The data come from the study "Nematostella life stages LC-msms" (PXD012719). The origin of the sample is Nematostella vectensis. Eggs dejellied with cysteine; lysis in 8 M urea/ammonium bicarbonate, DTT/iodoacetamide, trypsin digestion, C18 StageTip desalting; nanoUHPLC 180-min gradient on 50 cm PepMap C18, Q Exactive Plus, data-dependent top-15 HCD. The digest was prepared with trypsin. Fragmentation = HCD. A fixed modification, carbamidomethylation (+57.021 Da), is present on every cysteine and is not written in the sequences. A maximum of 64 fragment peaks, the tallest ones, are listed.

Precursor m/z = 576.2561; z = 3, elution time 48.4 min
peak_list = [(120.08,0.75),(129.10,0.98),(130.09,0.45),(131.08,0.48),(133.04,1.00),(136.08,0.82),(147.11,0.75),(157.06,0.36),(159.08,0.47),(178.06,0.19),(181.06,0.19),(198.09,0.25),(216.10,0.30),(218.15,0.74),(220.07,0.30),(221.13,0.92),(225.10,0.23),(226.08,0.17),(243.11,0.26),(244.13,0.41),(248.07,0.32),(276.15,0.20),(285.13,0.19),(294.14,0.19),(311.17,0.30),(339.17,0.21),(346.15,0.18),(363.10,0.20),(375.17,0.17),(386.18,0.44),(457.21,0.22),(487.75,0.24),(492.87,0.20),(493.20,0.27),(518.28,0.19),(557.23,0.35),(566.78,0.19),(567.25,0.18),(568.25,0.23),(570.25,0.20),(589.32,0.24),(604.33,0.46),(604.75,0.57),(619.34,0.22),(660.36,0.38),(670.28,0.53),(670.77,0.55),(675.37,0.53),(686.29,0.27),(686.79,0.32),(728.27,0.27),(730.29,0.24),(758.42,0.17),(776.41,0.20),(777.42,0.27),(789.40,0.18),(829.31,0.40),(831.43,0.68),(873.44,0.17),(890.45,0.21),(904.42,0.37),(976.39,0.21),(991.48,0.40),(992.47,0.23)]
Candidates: {"QNIYGCCPDGKTDAK": "secure"}
Theoretical neutral mass: 1725.7451 Da
Intensity explained: 35%
Bond coverage: 7 of 14
Observed mass: 1725.746 Da
Order taken from the database: Q1-N2, G5-C7, P8-D9, G10-D13
Peak annotations:
  129.10 y1-H2O
  130.09 y1-NH3
  133.04 imm(C(cam))
  136.08 imm(Y)
  147.11 y1
  218.15 y2
  225.10 b2-H2O
  226.08 b2-NH3
  243.11 b2
  339.17 b3-NH3
  570.25 parent-H2O+++
  604.75 y11++
  619.34 y6
  686.29 y12++
  686.79 y12++ M+1
  831.43 y8